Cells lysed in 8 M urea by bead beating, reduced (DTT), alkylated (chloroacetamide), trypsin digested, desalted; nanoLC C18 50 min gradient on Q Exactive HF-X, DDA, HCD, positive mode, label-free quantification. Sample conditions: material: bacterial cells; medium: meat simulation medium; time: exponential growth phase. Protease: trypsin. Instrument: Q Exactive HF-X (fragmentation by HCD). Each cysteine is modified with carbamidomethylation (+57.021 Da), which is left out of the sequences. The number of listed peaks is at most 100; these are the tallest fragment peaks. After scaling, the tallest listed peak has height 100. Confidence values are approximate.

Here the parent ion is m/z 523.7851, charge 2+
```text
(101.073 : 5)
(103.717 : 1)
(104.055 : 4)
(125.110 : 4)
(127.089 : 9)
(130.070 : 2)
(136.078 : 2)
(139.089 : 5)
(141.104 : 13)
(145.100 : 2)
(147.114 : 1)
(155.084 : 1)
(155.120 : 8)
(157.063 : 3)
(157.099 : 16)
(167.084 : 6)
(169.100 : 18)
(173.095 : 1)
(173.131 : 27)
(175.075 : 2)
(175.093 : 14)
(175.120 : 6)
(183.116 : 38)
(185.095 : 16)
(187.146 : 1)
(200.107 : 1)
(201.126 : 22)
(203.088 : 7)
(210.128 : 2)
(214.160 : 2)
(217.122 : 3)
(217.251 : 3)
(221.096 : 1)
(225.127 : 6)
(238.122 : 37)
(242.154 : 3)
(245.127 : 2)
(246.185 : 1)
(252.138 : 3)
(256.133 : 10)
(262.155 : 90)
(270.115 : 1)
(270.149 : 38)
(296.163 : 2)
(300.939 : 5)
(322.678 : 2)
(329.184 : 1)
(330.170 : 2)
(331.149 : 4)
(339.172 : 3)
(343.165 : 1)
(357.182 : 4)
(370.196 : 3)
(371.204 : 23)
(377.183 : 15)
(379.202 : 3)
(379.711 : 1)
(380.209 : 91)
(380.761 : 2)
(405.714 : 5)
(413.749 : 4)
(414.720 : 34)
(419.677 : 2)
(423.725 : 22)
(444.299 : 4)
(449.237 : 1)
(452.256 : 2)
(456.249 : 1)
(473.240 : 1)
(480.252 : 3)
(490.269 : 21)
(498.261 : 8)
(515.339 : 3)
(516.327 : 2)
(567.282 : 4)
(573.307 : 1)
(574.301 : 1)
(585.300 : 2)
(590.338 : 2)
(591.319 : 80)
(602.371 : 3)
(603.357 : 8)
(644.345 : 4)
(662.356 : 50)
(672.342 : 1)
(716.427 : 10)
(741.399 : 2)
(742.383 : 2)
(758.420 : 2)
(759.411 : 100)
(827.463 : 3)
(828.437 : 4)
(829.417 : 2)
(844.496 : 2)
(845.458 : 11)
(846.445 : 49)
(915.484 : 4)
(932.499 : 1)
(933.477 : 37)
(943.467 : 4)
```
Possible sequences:
* LSEGGIIDSR [75%]
* something else [25%]
Observed mass: 1045.556 Da
Peak labels: 262.155 is y2; 846.445 is y8; 183.116 is b2-H2O; 933.477 is y9; 414.720 is y8-H2O^2; 173.131 is a2; 423.725 is y8^2; 201.126 is b2; 490.269 is y4; 377.183 is y3; 603.357 is y5; 175.120 is y1; 828.437 is y8-H2O; 357.182 is int(EGGI); 330.170 is b3; 245.127 is y2-NH3; 829.417 is y8-NH3; 473.240 is y4-NH3
Likely also present: AMENSAGVLR (2+), giving 203.088 is b2; 444.299 is y4; 515.339 is y5; 602.371 is y6; 845.458 is y8